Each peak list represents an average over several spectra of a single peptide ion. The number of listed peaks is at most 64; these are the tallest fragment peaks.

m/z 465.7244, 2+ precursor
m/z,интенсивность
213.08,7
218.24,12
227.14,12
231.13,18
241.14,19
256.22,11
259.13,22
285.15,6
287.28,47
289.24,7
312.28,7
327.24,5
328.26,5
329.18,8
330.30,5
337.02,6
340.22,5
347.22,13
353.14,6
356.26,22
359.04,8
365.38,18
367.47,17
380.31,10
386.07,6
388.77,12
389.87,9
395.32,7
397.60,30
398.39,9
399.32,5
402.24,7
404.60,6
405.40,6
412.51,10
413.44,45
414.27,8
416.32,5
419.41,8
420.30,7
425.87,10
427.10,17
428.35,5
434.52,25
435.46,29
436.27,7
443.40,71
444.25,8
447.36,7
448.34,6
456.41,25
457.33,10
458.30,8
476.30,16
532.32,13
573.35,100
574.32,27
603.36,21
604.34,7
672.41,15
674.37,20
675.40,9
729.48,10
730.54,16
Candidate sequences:
* EEVPEEAK	almost certain
Calculated monoisotopic mass: 929.4342 Da | Share of listed intensity explained: 31% | Species: Escherichia coli | Order not shown by the fragments: A7-K8
Ion assignments:
m/z 218.24: y2
m/z 231.13: a2
m/z 241.14: b2-H2O
m/z 259.13: b2
m/z 287.28: y5 2+
m/z 329.18: y3-H2O
m/z 340.22: b3-H2O
m/z 347.22: y3
m/z 476.30: y4
m/z 573.35: y5
m/z 574.32: y5 iso1
m/z 672.41: y6

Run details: The sample was sourced from Escherichia coli. The experiment used HCD for fragmentation. Fragment masses are of low resolution, good to about 0.5 m/z.